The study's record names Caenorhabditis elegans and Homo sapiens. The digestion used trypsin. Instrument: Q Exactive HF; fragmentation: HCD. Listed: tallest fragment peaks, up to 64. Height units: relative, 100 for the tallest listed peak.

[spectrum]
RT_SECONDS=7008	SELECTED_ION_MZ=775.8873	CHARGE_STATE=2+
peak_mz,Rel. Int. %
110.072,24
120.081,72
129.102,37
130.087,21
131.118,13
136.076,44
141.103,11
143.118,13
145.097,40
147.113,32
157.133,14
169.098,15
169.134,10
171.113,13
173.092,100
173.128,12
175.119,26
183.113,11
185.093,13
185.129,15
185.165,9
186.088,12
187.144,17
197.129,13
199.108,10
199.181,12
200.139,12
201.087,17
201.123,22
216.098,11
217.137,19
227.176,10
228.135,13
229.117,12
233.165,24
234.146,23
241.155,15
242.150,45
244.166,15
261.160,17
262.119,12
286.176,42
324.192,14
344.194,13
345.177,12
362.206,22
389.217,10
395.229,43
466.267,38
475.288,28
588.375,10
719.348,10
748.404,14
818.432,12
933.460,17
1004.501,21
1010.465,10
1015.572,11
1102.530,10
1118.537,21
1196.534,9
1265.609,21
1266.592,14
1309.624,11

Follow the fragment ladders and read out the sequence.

The neutral mass calculated from the precursor m/z 775.8873 and charge 2+ is 1549.760 Da.

The y series is read from the C-terminus and starts from water plus a proton (19.018):
y1 147.113: +128.095 = K
y2 234.146: +87.033 = S
y3 362.206: +128.060 = Q
y4 475.288: +113.082 = L/I
y5 588.375: +113.087 = L/I
y7 818.432: +230.057 = perhaps D + D
y8 933.460: +115.028 = D
y9 1004.501: +71.041 = A
y10 1118.537: +114.036 = N
y11 1265.609: +147.072 = F
Last y ion to whole peptide (MH+): 285.16 = perhaps E + R, or V + W (order unknown)

Reading from the N-terminal end, the b series starts at a proton (1.007):
b2 173.092: +172.085 = perhaps A + T (order unknown)
b3 286.176: +113.084 = L/I

These steps get as far as [172.085]LFNAD[230.057]LLQSK, leaving the gaps open. L is written for L/I.

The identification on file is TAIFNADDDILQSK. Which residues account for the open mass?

The gap of 172.085 is TA, calculated 172.085.
The gap of 230.057 is DD, calculated 230.054.
The whole peptide comes to 1549.762 Da, against 1549.760 measured.

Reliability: 0.99
Matched peaks:
173.092 → b2
120.081 → F immonium
286.176 → b3
145.097 → a2
129.102 → y1-18
147.113 → y1
475.288 → y4
234.146 → y2
362.206 → y3
130.087 → y1-17
1004.501 → y9
1265.609 → y11
1118.537 → y10
933.460 → y8
344.194 → y3-18
345.177 → y3-17
818.432 → y7
588.375 → y5